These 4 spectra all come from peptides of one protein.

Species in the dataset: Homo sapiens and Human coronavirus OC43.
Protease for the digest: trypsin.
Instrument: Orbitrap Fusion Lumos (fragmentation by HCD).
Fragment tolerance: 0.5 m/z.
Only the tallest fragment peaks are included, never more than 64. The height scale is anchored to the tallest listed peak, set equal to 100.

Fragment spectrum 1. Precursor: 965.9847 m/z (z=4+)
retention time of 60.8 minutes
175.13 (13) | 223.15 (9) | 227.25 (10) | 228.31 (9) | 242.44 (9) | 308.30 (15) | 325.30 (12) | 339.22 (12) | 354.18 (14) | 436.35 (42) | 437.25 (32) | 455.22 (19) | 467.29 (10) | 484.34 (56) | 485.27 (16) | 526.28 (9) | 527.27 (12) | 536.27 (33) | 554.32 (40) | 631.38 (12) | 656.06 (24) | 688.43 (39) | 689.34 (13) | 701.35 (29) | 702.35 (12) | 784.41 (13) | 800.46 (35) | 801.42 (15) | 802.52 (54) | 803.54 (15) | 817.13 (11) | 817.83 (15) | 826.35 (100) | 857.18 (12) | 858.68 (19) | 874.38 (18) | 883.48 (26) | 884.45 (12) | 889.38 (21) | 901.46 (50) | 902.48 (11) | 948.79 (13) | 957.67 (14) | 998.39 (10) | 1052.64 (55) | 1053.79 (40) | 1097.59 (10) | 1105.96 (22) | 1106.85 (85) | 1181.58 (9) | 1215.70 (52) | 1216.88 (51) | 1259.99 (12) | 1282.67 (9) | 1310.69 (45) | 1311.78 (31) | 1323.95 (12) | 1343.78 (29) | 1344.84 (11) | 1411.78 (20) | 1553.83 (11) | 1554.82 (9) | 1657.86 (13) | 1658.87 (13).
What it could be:
1. SEHTVFVTPPEIPHLPNGEEPPLQYSYNGFPVLR | almost certain
Peaks accounted for:
484.34 y4
1052.64 y9
802.52 y7
1215.70 y10
901.46 b8
554.32 b5
1053.79 y9+i
688.43 y6
800.46 b7
536.27 b5-H2O
701.35 b6
1343.78 y11
883.48 b8-H2O
1105.96 b20(2+)
455.22 b4
485.27 y4+i
803.54 y7+i
801.42 b7+i
354.18 b3
175.13 y1
784.41 y7-H2O
689.34 y6+i
948.79 b17(2+)
884.45 b8-H2O+i
1259.99 b23(2+)
1323.95 b24(2+)
702.35 b6+i
631.38 y5
1553.83 y13
1344.84 y11+i
902.48 b8+i
467.29 y4-NH3
526.28 a5
1554.82 y13+i

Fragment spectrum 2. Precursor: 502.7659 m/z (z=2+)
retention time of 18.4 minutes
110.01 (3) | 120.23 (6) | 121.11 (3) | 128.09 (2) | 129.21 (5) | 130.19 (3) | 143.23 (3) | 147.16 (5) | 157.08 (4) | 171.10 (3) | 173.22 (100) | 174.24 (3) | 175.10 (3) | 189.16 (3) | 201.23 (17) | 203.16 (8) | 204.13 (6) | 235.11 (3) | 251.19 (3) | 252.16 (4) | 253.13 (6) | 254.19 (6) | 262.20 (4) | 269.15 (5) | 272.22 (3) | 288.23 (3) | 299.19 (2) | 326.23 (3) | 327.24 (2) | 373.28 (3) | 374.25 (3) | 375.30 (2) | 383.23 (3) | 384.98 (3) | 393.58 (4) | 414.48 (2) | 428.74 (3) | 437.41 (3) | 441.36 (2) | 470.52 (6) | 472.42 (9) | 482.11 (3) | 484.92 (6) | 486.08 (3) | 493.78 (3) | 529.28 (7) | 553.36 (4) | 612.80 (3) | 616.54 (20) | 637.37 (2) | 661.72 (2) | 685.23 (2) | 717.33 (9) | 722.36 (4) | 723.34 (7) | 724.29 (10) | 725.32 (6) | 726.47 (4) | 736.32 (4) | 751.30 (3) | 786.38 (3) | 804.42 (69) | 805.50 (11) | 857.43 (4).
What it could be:
1. SISTSGPLDK | almost certain
Peaks accounted for:
173.22 a2
804.42 y8
616.54 y6
201.23 b2
805.50 y8+i
717.33 y7
472.42 y4
529.28 y5
147.16 y1
262.20 y2
786.38 y8-H2O
288.23 b3

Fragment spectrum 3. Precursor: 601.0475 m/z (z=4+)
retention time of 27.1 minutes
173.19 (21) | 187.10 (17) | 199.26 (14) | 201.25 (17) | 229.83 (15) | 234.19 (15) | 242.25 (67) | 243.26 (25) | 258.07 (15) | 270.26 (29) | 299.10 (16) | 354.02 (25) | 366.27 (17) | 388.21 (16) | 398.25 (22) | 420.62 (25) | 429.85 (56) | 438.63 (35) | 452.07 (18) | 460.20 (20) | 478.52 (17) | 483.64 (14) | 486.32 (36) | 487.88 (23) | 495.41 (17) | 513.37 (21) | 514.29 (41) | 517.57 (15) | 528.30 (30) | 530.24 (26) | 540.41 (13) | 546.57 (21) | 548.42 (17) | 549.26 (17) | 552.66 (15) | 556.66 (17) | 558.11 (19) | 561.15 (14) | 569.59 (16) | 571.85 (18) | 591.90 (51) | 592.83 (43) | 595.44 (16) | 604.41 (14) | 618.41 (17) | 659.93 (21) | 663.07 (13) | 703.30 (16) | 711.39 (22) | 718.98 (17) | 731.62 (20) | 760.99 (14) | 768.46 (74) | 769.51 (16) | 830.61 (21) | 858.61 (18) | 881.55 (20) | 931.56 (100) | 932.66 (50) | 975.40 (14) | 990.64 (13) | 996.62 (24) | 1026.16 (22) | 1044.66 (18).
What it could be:
1. HAHLSQTTLSGGQSDLGYNSLSK | almost certain
Peaks accounted for:
768.46 y7
438.63 b8(2+)
528.30 b5-H2O
996.62 y9
711.39 y6
659.93 b13(2+)
881.55 y8
495.41 b9(2+)
548.42 y5
703.30 b14(2+)
769.51 y7+i
234.19 y2
760.99 b15(2+)

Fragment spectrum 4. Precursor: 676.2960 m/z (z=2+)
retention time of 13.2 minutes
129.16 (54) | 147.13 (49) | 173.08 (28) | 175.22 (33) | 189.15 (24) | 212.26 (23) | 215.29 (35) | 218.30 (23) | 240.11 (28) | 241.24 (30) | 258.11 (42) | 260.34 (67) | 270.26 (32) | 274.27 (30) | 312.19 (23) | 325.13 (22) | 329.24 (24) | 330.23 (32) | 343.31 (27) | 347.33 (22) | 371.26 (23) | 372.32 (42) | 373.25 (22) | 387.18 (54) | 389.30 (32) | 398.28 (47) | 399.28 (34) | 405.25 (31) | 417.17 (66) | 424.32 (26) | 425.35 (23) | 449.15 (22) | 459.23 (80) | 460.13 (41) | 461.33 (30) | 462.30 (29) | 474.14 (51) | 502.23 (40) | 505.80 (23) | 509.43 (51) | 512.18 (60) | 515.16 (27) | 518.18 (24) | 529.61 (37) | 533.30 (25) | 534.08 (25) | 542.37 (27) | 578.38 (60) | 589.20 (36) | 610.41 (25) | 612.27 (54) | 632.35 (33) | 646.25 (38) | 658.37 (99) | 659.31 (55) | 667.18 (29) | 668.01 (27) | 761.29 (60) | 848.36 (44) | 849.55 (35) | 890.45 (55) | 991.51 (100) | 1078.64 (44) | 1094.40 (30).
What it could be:
1. GDTSTEDIQEEK | almost certain
Peaks accounted for:
991.51 y8
761.29 y6
890.45 y7
129.16 y1-H2O
147.13 y1
1078.64 y9
646.25 y5
405.25 y3
274.27 b3
667.18 p-H2O(2+)
173.08 b2
515.16 y4-H2O
343.31 b4-H2O
533.30 y4

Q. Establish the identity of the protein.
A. C-myc promoter-binding protein (DENND4A, Q7Z401, Homo sapiens).